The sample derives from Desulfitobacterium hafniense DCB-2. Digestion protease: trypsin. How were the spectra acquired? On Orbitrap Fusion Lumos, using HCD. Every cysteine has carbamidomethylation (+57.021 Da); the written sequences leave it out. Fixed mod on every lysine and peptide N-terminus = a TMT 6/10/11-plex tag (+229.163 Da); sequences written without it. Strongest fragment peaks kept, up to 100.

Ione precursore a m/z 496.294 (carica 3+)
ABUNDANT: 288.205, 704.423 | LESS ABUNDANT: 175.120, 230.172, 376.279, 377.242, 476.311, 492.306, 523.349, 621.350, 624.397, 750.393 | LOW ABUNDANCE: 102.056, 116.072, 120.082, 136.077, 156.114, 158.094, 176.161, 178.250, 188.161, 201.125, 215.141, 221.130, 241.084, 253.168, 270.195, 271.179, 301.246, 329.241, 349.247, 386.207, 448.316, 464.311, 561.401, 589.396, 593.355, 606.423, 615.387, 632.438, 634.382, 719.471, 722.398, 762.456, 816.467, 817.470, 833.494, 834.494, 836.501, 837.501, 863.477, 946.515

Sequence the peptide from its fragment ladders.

The 3+ precursor ion, m/z 496.294, has neutral mass 1485.860 Da.

y series, read from the C-terminus, beginning at water plus a proton (19.018):
y1 376.279: +357.261 = K(+229.16)
y2 523.349: +147.070 = F
y3 624.397: +101.048 = T
From: last y ion; to: whole peptide (MH+); difference: 862.47 = an open gap

With a proton (1.007) as the starting point, the b ladder from the N-terminus reads:
b1 329.241: +328.234 = V with the terminal +229.16
b2 492.306: +163.065 = Y
b3 621.350: +129.044 = E
b4 750.393: +129.043 = E
b5 863.477: +113.084 = L/I
Last b ion to whole peptide (MH+, less water): 605.38 = an open gap

Match = VYEELTFK, mass (calc.) = 1485.848 Da. Telling L from I takes more than these masses.

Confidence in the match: 99%
Ion assignments: y1 376.279; y2 523.349; y3 624.397; b1 329.241; b2 492.306; b3 621.350; b4 750.393; b5 863.477; y4-18 719.471; b6-18 946.515; a1 301.246; a2 464.311; a3 593.355; a4 722.398; imm(E) 102.056; imm(F) 120.082; imm(Y) 136.077; whole tag 230.172